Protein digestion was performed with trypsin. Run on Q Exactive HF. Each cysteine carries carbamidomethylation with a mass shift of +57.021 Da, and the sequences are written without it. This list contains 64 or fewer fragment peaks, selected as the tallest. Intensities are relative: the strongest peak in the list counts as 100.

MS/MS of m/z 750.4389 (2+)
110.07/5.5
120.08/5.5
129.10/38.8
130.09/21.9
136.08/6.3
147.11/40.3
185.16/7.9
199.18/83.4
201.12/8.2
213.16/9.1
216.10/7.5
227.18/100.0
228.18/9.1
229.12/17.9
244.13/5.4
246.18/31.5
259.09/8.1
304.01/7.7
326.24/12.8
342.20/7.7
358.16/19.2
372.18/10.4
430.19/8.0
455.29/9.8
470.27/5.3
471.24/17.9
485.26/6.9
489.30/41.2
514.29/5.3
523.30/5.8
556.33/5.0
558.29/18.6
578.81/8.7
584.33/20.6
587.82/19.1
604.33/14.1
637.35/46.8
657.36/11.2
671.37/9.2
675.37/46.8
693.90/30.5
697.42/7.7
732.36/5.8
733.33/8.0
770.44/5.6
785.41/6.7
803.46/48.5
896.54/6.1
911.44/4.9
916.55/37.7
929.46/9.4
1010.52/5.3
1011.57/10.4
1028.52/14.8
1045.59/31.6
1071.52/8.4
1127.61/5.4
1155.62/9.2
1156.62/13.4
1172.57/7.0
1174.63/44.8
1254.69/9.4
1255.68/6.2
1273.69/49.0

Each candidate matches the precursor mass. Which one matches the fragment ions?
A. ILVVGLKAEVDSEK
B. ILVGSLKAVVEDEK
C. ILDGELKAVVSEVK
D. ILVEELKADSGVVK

It's D: ILVEELKADSGVVK. Totals of matched b and y ions: 8 for A, 8 for B, 9 for C and 23 for D.

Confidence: firm, 99%
Assigned peaks: 129.10 (y1-H2O) | 130.09 (y1-NH3) | 147.11 (y1) | 185.16 (internal LV-CO) | 199.18 (a2) | 201.12 (internal VE-CO) | 213.16 (internal LV) | 227.18 (b2) | 229.12 (internal VE) | 244.13 (internal SGV) | 246.18 (y2) | 259.09 (internal EE) | 326.24 (b3) | 342.20 (internal LVE) | 358.16 (internal VEE) | 372.18 (internal EEL) | 455.29 (b4) | 471.24 (internal LVEE) | 489.30 (y5) | 514.29 (y10-H2O++) | 523.30 (y10++) | 556.33 (a5) | 578.81 (y11-H2O++) | 584.33 (b5) | 587.82 (y11++) | 604.33 (y6) | 637.35 (y12++) | 657.36 (y7-H2O) | 675.37 (y7) | 693.90 (y13++) | 697.42 (b6) | 803.46 (y8) | 896.54 (b8) | 916.55 (y9) | 1011.57 (b9) | 1045.59 (y10) | 1155.62 (b11) | 1156.62 (y11-H2O) | 1174.63 (y11) | 1254.69 (b12) | 1255.68 (y12-H2O) | 1273.69 (y12)